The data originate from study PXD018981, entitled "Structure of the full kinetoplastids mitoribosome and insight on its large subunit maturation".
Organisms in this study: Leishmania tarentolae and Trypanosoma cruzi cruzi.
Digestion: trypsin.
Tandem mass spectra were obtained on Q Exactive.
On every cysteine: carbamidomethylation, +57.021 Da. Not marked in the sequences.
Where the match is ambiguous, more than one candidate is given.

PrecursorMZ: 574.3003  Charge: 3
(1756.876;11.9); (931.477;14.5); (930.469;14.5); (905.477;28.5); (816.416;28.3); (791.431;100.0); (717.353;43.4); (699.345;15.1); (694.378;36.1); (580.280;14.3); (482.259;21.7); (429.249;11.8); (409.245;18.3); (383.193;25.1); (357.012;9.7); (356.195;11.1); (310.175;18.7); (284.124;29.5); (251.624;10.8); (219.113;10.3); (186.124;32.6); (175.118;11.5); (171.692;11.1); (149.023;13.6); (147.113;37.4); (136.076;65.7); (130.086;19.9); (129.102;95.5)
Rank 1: GKTAAGSSGVNPGEVVYK (secure)
Modifications: none
Calculated monoisotopic mass: 1719.8792 Da
Share of listed intensity explained: 86%
Bonds covered: 9 of 17
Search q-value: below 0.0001
Source protein: Uncharacterized protein (LtaPh_3307500, A0A640KQZ2)
Residues: 105-122
Protein's organism: Leishmania tarentolae
Precursor neutral mass: 1719.879 Da
Peak labels:
(1756.876;11.9) = ?; (931.477;14.5) = b11 isotope; (930.469;14.5) = b11; (905.477;28.5) = y8; (816.416;28.3) = b10; (791.431;100.0) = y7; (717.353;43.4) = b9; (699.345;15.1) = b9-H2O; (694.378;36.1) = y6; (580.280;14.3) = ?; (482.259;21.7) = int PGEVV; (429.249;11.8) = b5; (409.245;18.3) = y3; (383.193;25.1) = int PGEV; (357.012;9.7) = ?; (356.195;11.1) = ?; (310.175;18.7) = y2; (284.124;29.5) = int PGE; (251.624;10.8) = ?; (219.113;10.3) = ?; (186.124;32.6) = b2; (175.118;11.5) = ?; (171.692;11.1) = ?; (149.023;13.6) = ?; (147.113;37.4) = y1; (136.076;65.7) = imm Y; (130.086;19.9) = y1-NH3; (129.102;95.5) = y1-H2O